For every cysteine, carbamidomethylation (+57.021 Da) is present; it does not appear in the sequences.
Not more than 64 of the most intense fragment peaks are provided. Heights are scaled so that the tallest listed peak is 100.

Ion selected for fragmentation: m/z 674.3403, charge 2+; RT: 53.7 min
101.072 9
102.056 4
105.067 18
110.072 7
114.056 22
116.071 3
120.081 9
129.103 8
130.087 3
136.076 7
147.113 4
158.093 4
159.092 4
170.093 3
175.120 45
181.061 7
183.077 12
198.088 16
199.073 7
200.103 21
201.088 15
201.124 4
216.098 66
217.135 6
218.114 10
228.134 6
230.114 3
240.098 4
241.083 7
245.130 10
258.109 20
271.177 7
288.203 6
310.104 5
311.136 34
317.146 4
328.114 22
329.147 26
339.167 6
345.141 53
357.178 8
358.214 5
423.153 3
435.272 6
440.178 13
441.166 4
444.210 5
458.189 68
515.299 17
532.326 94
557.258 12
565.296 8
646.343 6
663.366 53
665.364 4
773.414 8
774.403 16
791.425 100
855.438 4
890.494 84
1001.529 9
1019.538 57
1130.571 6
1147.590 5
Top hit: (ac)-ASQEVQMPFIR
Reliability: very strong
Competing matches: -
Modifications: acetylation on the N-terminus
Calculated monoisotopic mass: 1346.6653 Da
Precursor error: +0.6 ppm
Matched intensity: 85%
Bonds covered: 10 of 10
Order not fixed by the main ion series: none
Peak identities: y1 175.120; y2 288.203; y3 435.272; y4 532.326; y5 663.366; y6 791.425; y7 890.494; y8 1019.538; y9 1147.590; b1 114.056; b2 201.088; b3 329.147; b4 458.189; b5 557.258; y1-NH3 158.093; y2-NH3 271.177; y4-NH3 515.299; y5-NH3 646.343; y6-NH3 774.403; y8-H2O 1001.529; y9-NH3 1130.571; y9-H2O^2+ 565.296; b2-H2O 183.077; b3-H2O 311.136; b4-H2O 440.178; b4-NH3 441.166; internal SQ-H2O 198.088; internal SQ 216.098; internal PF-CO 217.135; internal VQ 228.134; internal QE-CO 230.114; internal QE-H2O 240.098; internal PF 245.130; internal QE 258.109; internal QEV-H2O 339.167; internal SQE 345.141; internal QEV 357.178; internal PFI 358.214; internal SQEV 444.210; immonium Q 101.072; immonium E 102.056; immonium F 120.081

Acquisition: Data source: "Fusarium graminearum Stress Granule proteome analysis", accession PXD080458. Derived from Fusarium graminearum. Conditions of this sample: extract: stress granule-enriched fraction. The proteins were cleaved with trypsin. Note that the instrument was Q Exactive.